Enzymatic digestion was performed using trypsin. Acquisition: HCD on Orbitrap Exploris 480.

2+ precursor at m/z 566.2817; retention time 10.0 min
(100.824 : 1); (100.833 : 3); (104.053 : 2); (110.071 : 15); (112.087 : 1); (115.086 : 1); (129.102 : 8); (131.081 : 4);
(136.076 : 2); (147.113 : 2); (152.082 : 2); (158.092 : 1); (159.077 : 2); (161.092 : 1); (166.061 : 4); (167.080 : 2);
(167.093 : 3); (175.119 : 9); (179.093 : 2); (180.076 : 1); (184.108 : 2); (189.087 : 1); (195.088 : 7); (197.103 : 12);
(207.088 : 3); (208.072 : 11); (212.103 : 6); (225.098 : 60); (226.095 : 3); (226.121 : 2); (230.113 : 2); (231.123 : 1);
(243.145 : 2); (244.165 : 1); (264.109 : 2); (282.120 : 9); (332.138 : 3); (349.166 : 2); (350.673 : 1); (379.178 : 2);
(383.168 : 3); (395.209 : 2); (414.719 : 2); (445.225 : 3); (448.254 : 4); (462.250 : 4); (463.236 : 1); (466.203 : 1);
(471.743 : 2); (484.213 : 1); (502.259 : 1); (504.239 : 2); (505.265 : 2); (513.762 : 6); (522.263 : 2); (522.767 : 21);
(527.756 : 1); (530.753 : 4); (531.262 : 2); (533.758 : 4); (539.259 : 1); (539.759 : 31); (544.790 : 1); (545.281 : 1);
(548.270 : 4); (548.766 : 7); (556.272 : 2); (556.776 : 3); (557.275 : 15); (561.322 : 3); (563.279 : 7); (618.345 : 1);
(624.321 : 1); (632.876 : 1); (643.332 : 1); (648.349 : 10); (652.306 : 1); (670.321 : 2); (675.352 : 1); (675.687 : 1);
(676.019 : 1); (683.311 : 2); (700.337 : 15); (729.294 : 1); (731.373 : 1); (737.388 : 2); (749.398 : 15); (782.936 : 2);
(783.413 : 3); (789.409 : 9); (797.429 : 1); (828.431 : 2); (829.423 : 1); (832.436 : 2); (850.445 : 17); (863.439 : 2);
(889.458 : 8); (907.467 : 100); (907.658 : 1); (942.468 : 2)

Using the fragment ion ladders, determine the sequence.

Charge 2+ and m/z 566.2817 put the neutral mass of the precursor at 1130.549 Da.

The y series goes from the C-terminus, and its starting value is water plus a proton (19.018):
y1 175.119: +156.101 = R
y 349.166: +174.047 = possibly A + C, or S + S (order not shown)
y 462.250: +113.084 = L/I
y 561.322: +99.072 = V
y 648.349: +87.027 = S
y 749.398: +101.049 = T
y 850.445: +101.047 = T
y 907.467: +57.022 = G
Whole peptide (MH+) minus the last y ion: 224.09 = possibly H + S (order not shown)

b fragments, read from the N-terminus, starting with one proton (1.007):
b2 225.098: +224.091 = possibly H + S (order not shown)
b3 282.120: +57.022 = G
b4 383.168: +101.048 = T
b5 484.213: +101.045 = T
b7 670.321: +186.108 = possibly S + V (order not shown)
MH+ less water exceeds the last b ion by 443.22, corresponding to a gap of unknown composition

That gives (224.091 Da)GTTSVL(174.047 Da)R; these steps do not settle the rest. L stands for leucine or isoleucine, which have the same mass.

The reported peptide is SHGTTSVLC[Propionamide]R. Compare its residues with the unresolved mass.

224.091: SH, 224.091 by calculation
174.047: C[Propionamide], 174.046 by calculation
Whole peptide: calculated 1130.550 Da, measured 1130.549.

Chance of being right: 90%
Matched peaks: {"imm(H)": 110.071, "imm(R-NH3)": 112.087, "internal GT-CO": 131.081, "y1-NH3": 158.092, "internal GT": 159.077, "internal TS-CO": 161.092, "internal HG-CO": 167.093, "y1": 175.119, "internal TS": 189.087, "internal HG": 195.088, "a2": 197.103, "b2-H2O": 207.088, "b2": 225.098, "b3-H2O": 264.109, "b3": 282.120, "y2-NH3": 332.138, "y2": 349.166, "b4": 383.168, "y3-NH3": 445.225, "y3": 462.250, "b5-H2O": 466.203, "b5": 484.213, "y9-H2O^2+": 513.762, "y9^2+": 522.767, "parent-H2O^2+": 557.275, "y4": 561.322, "y5": 648.349, "b7-H2O": 652.306, "b7": 670.321, "y6": 749.398, "y7-H2O": 832.436, "y7": 850.445, "y8-H2O": 889.458, "y8": 907.467}